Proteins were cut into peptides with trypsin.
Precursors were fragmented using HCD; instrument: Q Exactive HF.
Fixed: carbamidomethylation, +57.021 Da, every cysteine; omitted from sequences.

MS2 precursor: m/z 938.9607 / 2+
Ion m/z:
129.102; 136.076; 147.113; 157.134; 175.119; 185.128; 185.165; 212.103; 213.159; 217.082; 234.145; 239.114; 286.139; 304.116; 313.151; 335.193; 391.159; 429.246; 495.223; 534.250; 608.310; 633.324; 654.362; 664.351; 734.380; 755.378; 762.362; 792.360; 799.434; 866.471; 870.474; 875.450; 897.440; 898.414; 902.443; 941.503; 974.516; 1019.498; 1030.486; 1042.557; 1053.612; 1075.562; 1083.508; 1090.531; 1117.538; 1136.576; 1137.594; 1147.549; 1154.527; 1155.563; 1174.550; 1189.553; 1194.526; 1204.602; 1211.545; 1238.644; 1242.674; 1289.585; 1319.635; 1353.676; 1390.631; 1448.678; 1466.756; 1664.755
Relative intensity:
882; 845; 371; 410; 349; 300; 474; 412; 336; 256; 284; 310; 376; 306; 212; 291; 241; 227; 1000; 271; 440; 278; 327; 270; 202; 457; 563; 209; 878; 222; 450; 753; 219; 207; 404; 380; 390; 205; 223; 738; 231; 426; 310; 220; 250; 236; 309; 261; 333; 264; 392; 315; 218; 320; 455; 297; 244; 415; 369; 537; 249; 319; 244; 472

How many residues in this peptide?
16 residues long.

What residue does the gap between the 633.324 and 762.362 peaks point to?
The observed gap, 129.038, agrees with the residue mass of glutamate (E), 129.043.

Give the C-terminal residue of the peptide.
R, that is, arginine.

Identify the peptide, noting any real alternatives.
LVSEEDETVIEVETER 99%

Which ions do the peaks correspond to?
175.119 is y(1)+, 534.250 is y(4)+, 633.324 is y(5)+, 762.362 is y(6)+, 875.450 is y(7)+, 974.516 is y(8)+, 1075.562 is y(9)+, 1204.602 is y(10)+, 1319.635 is y(11)+, 1448.678 is y(12)+, 1664.755 is y(14)+, 213.159 is b(2)+, 185.165 is a(2)+

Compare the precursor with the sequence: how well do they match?
theoretical_mz=938.9547; error=+6.3 ppm.